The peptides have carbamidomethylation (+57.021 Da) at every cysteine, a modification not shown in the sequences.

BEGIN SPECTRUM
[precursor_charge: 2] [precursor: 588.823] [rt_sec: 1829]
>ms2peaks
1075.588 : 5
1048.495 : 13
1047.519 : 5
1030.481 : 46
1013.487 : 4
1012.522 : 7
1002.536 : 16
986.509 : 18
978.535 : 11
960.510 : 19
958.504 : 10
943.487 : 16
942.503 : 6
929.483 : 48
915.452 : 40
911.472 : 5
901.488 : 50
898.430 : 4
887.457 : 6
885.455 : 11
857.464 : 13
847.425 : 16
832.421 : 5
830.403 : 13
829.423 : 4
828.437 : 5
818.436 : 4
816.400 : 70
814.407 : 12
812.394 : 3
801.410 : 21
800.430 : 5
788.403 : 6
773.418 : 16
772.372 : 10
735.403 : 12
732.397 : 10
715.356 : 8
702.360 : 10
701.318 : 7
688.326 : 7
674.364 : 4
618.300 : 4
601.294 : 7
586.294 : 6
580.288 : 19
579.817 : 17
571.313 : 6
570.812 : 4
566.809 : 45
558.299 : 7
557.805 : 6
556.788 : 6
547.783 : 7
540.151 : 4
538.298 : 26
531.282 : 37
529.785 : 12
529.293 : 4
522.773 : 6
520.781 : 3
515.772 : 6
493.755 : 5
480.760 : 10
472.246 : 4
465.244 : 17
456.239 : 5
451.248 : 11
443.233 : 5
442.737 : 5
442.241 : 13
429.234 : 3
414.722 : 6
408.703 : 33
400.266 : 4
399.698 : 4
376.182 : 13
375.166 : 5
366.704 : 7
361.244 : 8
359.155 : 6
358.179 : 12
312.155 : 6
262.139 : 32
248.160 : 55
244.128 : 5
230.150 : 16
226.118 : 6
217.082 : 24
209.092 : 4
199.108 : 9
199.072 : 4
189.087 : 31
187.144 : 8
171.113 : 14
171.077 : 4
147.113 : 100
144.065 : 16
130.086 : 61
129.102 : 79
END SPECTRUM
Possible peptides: {"TPSRPYNLTK": "99%"}
PTMs: none; Monoisotopic mass: 1175.6299 Da; Bond coverage: 7 of 9; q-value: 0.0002; Species: Trichoplusia ni; Measured neutral mass: 1175.631 Da; Order not shown by the fragments: S3-R4, P5-Y6
Ions assigned:
y1-H2O	129.102
y1-NH3	130.086
y1	147.113
a2	171.113
b2	199.108
y2-H2O	230.150
y2	248.160
y3	361.244
int PYN	375.166
b7-H2O 2+	399.698
b7 2+	408.703
b4	442.241
b8-H2O 2+	456.239
b8 2+	465.244
b9 2+	515.772
y9-H2O 2+	529.293
y9-NH3 2+	529.785
y9 2+	538.298
precursor-H2O 2+	579.817
a6	674.364
b6	702.360
int PSRPYN	715.356
y6	735.403
a7	788.403
b7	816.400
a8	901.488
b8-H2O	911.472
b8	929.483
y8	978.535
b9-H2O	1012.522
y9	1075.588

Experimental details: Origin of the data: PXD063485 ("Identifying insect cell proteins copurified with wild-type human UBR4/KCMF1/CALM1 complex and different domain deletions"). The sample is from Trichoplusia ni. Recorded for this sample: strain: High Five cells; material: purified recombinant human UBR4/KCMF1/CALM1 complex with copurified insect proteins; extract: HisTrap affinity and size-exclusion purification. The proteins had been digested by trypsin. Mass spectrometer: Orbitrap Exploris 480. Fragmentation method: HCD.